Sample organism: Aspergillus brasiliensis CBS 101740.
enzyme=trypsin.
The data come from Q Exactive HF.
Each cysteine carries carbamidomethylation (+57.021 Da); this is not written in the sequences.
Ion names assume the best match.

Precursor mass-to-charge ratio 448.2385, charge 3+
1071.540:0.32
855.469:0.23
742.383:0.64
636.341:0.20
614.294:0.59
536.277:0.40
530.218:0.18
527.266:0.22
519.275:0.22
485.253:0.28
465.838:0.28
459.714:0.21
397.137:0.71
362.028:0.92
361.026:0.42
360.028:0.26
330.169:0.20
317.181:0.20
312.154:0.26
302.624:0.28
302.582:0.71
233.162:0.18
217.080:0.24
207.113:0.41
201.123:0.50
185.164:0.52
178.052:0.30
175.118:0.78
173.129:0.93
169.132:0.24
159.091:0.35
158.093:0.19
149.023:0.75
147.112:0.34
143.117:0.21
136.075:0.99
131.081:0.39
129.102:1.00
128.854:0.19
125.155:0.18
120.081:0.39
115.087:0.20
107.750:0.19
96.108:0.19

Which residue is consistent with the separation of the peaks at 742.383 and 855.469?
Gap: 113.086 | Match: leucine or isoleucine (L/I) | Residue mass: 113.084

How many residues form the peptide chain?
11 amino acid residues.

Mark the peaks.
y1 +R 175.12
y3 +FY 485.25
y4 +E 614.29
y5 +K 742.38
y6 +L 855.47
y8 +DT 1071.54
y8++ 536.28
y10++ +SI 636.34
y1-NH3 158.09
y8-H2O++ 527.27
a2 131.08
imm(F) 120.08
imm(Y) 136.08

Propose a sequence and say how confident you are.
#1 ASIDTLKEFYR (confidence 0.99)

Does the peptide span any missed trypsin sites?
1 altogether: after K7.